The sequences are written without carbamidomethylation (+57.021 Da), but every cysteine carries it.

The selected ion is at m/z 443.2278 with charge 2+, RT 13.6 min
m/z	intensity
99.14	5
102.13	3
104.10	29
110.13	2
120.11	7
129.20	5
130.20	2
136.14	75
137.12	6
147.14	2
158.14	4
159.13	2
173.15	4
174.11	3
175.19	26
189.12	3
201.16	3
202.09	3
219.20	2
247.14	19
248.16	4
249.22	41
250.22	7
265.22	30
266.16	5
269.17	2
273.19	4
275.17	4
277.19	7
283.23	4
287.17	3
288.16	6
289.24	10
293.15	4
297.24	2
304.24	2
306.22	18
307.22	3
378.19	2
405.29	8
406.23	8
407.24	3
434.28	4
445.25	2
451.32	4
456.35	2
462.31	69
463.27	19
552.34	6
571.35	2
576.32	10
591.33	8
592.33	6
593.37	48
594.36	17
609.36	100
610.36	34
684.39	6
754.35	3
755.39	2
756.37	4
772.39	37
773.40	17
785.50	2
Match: LYGTFER (99%)
Modified residues: none
Calculated mass: 884.4392 Da
Error: +2.1 ppm
Matched intensity: 50%
Cleavages seen: 6 of 6
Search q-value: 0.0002
Protein: Argininosuccinate lyase (argH, A9A331)
Peak labels:
m/z 175.19: y1
m/z 304.24: y2
m/z 451.32: y3
m/z 552.34: y4
m/z 609.36: y5
m/z 772.39: y6
m/z 277.19: b2
m/z 158.14: y1-NH3
m/z 287.17: y2-NH3
m/z 591.33: y5-H2O
m/z 754.35: y6-H2O
m/z 249.22: a2
m/z 306.22: a3
m/z 120.11: immonium F
m/z 136.14: immonium Y
m/z 610.36: y5 isotope
m/z 773.40: y6 isotope

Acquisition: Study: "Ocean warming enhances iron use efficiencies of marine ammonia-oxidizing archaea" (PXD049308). The specimen is from Nitrosopumilus maritimus SCM1. Mid-exponential cells; proteins extracted by modified bead-beating method, trypsin digested; LC-MS/MS on Dionex nanoLC coupled to Thermo Orbitrap Fusion. Conditions of this sample: strain: SCM1; material: whole cells; medium: trace metal clean medium with 1 mM ammonia. Peptides were generated by digestion with trypsin. Which instrument? Orbitrap Fusion. Expect fragment mass errors of up to 0.5 m/z.